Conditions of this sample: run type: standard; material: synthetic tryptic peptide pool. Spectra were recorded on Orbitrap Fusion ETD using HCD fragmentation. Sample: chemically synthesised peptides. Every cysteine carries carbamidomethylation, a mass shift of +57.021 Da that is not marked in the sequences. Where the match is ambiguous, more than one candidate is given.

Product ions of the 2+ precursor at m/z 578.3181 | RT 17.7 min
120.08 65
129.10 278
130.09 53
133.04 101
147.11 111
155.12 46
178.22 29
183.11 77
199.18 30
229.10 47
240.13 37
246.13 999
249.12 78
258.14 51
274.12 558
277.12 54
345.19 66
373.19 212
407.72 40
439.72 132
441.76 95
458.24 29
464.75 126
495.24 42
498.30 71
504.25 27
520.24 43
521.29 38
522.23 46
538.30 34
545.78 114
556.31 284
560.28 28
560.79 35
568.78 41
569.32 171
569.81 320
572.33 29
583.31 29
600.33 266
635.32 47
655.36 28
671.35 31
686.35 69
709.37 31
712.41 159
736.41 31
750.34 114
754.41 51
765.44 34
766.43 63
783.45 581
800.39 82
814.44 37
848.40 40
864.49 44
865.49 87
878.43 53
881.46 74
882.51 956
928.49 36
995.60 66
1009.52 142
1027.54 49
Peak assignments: 147.11 -> y1, 556.31 -> y5, 712.41 -> y6, 783.45 -> y7, 882.51 -> y8, 441.76 -> y8 2+, 995.60 -> y9, 498.30 -> y9 2+, 274.12 -> b2, 373.19 -> b3, 600.33 -> b5, 881.46 -> b8, 1009.52 -> b9, 129.10 -> y1-H2O, 130.09 -> y1-NH3, 258.14 -> y2-NH3, 538.30 -> y5-H2O, 765.44 -> y7-H2O, 766.43 -> y7-NH3, 865.49 -> y8-NH3, 583.31 -> b5-NH3, 133.04 -> a1, 246.13 -> a2, 345.19 -> a3, 572.33 -> a5, 569.32 -> precursor-H2O 2+, 569.81 -> precursor-NH3 2+
Matches:
  CLVARPPSQK 99%
Calculated mass: 1154.6230 Da | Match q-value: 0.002